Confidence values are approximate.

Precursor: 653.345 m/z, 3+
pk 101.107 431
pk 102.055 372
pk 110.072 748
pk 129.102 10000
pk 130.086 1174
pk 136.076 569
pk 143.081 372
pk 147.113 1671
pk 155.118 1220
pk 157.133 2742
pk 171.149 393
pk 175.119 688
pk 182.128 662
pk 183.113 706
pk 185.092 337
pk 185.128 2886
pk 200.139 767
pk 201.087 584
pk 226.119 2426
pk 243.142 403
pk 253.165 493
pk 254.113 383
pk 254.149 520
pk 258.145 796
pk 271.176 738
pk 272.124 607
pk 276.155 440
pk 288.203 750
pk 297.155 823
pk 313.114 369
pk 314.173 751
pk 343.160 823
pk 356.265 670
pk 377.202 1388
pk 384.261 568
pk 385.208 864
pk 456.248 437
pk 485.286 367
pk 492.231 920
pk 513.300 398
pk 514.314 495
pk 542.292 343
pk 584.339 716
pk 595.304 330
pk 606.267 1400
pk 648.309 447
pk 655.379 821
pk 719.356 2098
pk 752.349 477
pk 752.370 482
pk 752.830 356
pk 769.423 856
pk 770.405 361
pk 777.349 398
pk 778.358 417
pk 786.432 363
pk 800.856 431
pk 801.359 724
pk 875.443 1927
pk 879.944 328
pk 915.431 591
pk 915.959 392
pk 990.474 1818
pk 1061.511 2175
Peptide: KAAIEAANKADGVLNDTEK [confident]
Mods: none; Calculated monoisotopic mass: 1957.0116 Da; Share of listed intensity explained: 75%; Cleavages seen: 16 of 18; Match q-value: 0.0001; Source protein: Iron-sulfur cluster biogenesis chaperone, mitochondrial (hsp70-5, Q7RVX2); Protein positions: 568-586; Measured neutral mass: 1957.013 Da; Stretches of unproven order: K1-A2, G12-V13
Fragment ions: a1 101.11; imm E 102.06; y1-H2O 129.10; y1-NH3 130.09; internal-AA 143.08; y1 147.11; internal-AI-CO 157.13; b2-H2O 182.13; b2-NH3 183.11; internal-AI 185.13; b2 200.14; internal-EA 201.09; b3-H2O 253.17; internal-EAA-H2O 254.11; b3-NH3 254.15; y2-H2O 258.15; b3 271.18; internal-EAA 272.12; y2 276.16; internal-AIE 314.17; internal-LND 343.16; a4 356.27; y3 377.20; b4 384.26; b8^2 385.21; y4 492.23; b5 513.30; b11^2 542.29; b6 584.34; y11^2 595.30; y5 606.27; b7 655.38; y6 719.36; b8 769.42; y8 875.44; y17^2 879.94; y9 990.47; y10 1061.51

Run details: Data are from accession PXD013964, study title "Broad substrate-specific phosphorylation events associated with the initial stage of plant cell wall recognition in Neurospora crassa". Derived from Neurospora crassa. Recorded for this sample: strain: FGSC 2489; genotype: wild type; medium: Vogel's salts, pre-grown on 2% sucrose; treatment: glucomannodextrins; dose: 2 mM; time: 2 minute. Digestion was done with trypsin. Acquired on Q Exactive.